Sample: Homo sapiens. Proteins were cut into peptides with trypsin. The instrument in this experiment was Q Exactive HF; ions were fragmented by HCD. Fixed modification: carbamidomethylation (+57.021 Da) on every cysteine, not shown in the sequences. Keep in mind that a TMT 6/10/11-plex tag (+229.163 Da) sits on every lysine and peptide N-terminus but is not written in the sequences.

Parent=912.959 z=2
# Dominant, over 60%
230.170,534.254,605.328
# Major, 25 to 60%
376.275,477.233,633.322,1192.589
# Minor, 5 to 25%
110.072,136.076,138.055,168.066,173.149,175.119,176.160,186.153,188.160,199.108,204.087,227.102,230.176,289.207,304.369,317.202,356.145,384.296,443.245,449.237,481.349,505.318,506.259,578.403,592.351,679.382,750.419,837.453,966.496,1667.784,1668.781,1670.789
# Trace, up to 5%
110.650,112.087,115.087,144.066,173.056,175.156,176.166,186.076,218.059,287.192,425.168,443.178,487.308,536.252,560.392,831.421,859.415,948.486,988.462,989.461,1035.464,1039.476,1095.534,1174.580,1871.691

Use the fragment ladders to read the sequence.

With a charge of 2+, the precursor at m/z 912.959 amounts to 1823.903 Da as a neutral molecule.

y ions, from the C-terminus, starting at water plus a proton (19.018):
y1 376.275: +357.257 = K(+229.16)
y2 505.318: +129.043 = E
y3 592.351: +87.033 = S
y4 679.382: +87.031 = S
y5 750.419: +71.037 = A
y6 837.453: +87.034 = S
y7 966.496: +129.043 = E
y8 1095.534: +129.038 = E
y9 1192.589: +97.055 = P
Taking the last y ion from MH+ leaves 632.32 = unidentified residues

b series read N-terminus first; origin at a proton (1.007):
b1 317.202: +316.195 = S with the terminal +229.16
b2 477.233: +160.031 = C(+57.02)
b3 534.254: +57.021 = G
b4 633.322: +99.068 = V
b6 859.415: +226.093 = a gap consistent with E + P
b7 988.462: +129.047 = E

Match: SCGVPEESASSEK, calculated mass 1823.898 Da.

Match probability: 0.99
Ions assigned: y1 = 376.275, y2 = 505.318, y3 = 592.351, y4 = 679.382, y5 = 750.419, y6 = 837.453, y7 = 966.496, y8 = 1095.534, y9 = 1192.589, b1 = 317.202, b2 = 477.233, b3 = 534.254, b4 = 633.322, b6 = 859.415, b7 = 988.462, y2-H2O = 487.308, y7-H2O = 948.486, y9-H2O = 1174.580, a1 = 289.207, a2 = 449.237, a3 = 506.259, a4 = 605.328, a6 = 831.421, internal PE-CO = 199.108, internal CG = 218.059, internal PE = 227.102, internal PEE = 356.145, internal PEES = 443.178, cleaved tag = 230.170, b7 isotope = 989.461